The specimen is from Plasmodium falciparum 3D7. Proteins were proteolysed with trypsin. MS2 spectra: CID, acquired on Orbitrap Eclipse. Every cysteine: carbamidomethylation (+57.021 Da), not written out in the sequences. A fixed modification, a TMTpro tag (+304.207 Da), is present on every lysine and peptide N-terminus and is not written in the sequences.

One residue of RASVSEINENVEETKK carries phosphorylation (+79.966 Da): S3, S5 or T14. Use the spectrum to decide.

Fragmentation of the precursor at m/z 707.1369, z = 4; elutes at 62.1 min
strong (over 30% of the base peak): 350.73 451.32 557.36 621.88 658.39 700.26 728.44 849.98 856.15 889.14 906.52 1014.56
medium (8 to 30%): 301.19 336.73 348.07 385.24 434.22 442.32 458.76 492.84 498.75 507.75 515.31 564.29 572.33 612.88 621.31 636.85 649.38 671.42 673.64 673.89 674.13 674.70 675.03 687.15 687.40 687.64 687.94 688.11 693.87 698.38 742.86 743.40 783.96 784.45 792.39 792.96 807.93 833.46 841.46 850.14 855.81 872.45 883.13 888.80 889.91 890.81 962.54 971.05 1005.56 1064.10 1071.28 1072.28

Compatible with y12++ at 1014.56 and y13++ at 1064.10: S3. Not compatible: S5. The assignment to S3 agrees with y5++ at 621.88, y9++ at 849.98 and y12++ at 1014.56, while the assignment to T14 does not. The modification is assigned to S3: RAS[Phospho]VSEINENVEETKK.

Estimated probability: 98%
Matched peaks:
621.88: y5++
849.98: y9++
1014.56: y12++
350.73: b4-H3PO4++
906.52: y10++
728.44: y7++
451.32: y1+
557.36: y4++
636.85: b9-H3PO4++
301.19: b3-H3PO4++
492.84: y3++
498.75: b6-H2O++
671.42: y6++
792.39: b11++
971.05: y11++
564.29: b7++
792.96: y8++
458.76: b6-H3PO4++
693.87: b10-H3PO4++
743.40: b11-H3PO4++
1005.56: y12-H2O++
434.22: b5-H2O++
621.31: b8++
742.86: b10++
572.33: b8-H3PO4++
515.31: b7-H3PO4++
807.93: b12-H3PO4++
507.75: b6++
1064.10: y13++
841.46: y9-NH3++
612.88: y5-H2O++
872.45: b13-H3PO4++
784.45: y8-NH3++
442.32: y2++
783.96: y8-H2O++
962.54: y11-NH3++